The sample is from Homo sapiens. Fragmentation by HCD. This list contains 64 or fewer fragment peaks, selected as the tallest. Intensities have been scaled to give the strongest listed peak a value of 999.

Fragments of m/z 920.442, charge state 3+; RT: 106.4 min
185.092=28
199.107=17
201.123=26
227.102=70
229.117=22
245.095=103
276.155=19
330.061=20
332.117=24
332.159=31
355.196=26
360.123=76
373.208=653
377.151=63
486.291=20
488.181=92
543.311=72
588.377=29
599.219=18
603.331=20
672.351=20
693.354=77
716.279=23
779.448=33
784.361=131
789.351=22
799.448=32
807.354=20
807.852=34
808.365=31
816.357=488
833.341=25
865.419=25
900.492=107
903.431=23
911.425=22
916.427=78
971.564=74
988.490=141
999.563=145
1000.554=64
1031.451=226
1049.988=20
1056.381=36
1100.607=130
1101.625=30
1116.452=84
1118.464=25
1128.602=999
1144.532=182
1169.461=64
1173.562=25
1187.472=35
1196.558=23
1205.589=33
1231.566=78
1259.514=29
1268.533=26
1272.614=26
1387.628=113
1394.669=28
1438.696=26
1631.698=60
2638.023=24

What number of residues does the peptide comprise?
The peptide has 24 residues.

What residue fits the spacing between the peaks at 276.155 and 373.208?
The interval measures 97.053 and matches proline (P), residue mass 97.053.

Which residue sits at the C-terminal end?
K, that is, lysine.

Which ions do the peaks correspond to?
* 276.16 = y(2)+
* 373.21 = y(3)+
* 486.29 = y(4)+
* 543.31 = y(5)+
* 672.35 = y(6)+
* 916.43 = y(8)+
* 1031.45 = y(9)+
* 1144.53 = y(10)+
* 1272.61 = y(11)+
* 1387.63 = y(12)+
* 1631.70 = y(14)+
* 816.36 = y(14)++
* 1205.59 = y(21)++
* 603.33 = b(5)+
* 799.45 = b(7)+
* 900.49 = b(8)+
* 999.56 = b(9)+
* 1128.60 = b(10)+
* 355.20 = y(3)-H2O+
* 784.36 = y(7)-NH3+
* 807.35 = y(14)-H2O++
* 807.85 = y(14)-NH3++
* 1196.56 = y(21)-H2O++
* 185.09 = b(2)-H2O+
* 332.16 = b(3)-H2O+
* 971.56 = a(9)+
* 1100.61 = a(10)+
* 199.11 = int EP-CO
* 201.12 = int VT
* 227.10 = int EP
* 229.12 = int VE
* 245.10 = int PM[+15.9949]
* 360.12 = int PM[+15.9949]D
* 488.18 = int PM[+15.9949]DQ

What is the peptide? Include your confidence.
TTFPRPVTVEPM[+15.9949]DQLDDEEGLPEK
Chance of being right: 99%
Could also be: none found

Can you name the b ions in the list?
b5, b7, b8, b9 and b10.

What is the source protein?
Non-POU domain-containing octamer-binding protein (NONO, Q15233), residues 216 to 239.

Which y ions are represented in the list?
y2, y3, y4, y5, y6, y8, y9, y10, y11, y12, y14 and y21.

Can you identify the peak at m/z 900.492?
Ion: b(8)+. m/z: 900.492. Corresponds to the first 8 residues (TTFPRPVT), charge 1+.